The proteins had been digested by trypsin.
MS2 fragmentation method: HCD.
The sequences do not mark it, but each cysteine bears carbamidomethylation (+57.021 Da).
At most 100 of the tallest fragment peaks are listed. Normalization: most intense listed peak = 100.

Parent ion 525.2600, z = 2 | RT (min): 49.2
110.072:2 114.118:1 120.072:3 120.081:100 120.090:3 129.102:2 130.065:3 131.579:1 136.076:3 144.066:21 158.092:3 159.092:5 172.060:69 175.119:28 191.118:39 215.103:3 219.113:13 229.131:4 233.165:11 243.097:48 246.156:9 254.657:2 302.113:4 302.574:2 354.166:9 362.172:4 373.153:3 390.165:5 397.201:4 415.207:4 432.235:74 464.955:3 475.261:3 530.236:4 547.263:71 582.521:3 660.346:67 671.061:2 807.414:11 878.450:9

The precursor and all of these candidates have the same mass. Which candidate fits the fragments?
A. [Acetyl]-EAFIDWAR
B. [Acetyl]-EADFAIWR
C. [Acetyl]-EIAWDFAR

[Acetyl]-EAFIDWAR, listed as A.

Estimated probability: 0.90
Fragment ions: y1 at 175.119, y2 at 246.156, y3 at 432.235, y4 at 547.263, y5 at 660.346, y6 at 807.414, y7 at 878.450, b1 at 172.060, b2 at 243.097, b3 at 390.165, y1-NH3 at 158.092, y2-NH3 at 229.131, y3-NH3 at 415.207, y4-NH3 at 530.236, a1 at 144.066, a2 at 215.103, a3 at 362.172, int. AF-CO at 191.118, int. AF at 219.113, int. DW at 302.113, int. DWA at 373.153, imm(F) at 120.081, imm(W) at 159.092